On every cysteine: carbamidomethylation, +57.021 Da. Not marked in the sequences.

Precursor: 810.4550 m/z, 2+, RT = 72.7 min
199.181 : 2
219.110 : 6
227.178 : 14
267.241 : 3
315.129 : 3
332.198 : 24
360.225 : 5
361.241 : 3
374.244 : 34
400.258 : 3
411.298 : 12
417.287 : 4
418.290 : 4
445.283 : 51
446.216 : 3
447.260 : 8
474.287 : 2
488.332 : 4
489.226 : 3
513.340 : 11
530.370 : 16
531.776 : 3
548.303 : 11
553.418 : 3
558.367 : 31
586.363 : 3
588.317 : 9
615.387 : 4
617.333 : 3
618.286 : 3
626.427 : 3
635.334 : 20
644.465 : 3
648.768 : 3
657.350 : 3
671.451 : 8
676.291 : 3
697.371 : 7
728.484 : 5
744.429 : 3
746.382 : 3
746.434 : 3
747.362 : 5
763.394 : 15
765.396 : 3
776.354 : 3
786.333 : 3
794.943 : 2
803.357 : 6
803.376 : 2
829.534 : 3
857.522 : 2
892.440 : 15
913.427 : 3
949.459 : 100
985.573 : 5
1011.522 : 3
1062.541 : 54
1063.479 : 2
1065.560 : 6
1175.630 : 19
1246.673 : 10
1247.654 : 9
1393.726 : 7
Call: LIFALLGEQSTSNVK (0.99)
Modifications: none | Molecular formula: C73H122N18O23 | Calculated monoisotopic mass: 1618.8930 Da | Intensity explained: 77% | Neutral mass: 1618.895 Da
Ion assignments: 949.459 is y9, 1062.541 is y10, 445.283 is b4, 374.244 is b3, 558.367 is b5, 332.198 is int. IFA, 635.334 is y6, 1175.630 is y11, 530.370 is a5, 763.394 is y7, 892.440 is y8, 227.178 is b2, 548.303 is y5, 1246.673 is y12, 588.317 is y11++, 671.451 is b6, 447.260 is y4, 1393.726 is y13, 697.371 is y13++, 360.225 is y3, 985.573 is b9, 417.287 is a4, 531.776 is y10++, 315.129 is int. GEQ, 617.333 is y6-H2O, 857.522 is b8, 199.181 is a2

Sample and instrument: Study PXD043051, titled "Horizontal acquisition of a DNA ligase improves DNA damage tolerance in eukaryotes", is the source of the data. The sample derives from Adineta vaga. Protein digestion was performed with trypsin. The measurements were made on timsTOF Pro.